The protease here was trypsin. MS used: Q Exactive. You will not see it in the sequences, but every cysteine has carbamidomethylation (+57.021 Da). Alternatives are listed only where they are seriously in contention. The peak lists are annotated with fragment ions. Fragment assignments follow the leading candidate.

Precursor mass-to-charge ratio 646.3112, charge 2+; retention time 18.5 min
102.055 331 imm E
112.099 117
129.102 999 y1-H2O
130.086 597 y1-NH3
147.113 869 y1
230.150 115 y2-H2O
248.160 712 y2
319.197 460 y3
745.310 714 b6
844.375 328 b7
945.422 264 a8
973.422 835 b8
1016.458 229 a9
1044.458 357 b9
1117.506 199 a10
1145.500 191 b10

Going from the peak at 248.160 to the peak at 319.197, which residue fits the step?
Observed difference: 71.037. Matching residue: alanine (A). Residue mass: 71.037.

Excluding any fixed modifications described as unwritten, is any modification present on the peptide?
Nope.

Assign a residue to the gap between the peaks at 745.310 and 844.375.
A difference of 99.065 is observed; it matches valine (V), residue mass 99.068.

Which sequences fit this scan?
- SDRQEEVEATK	99%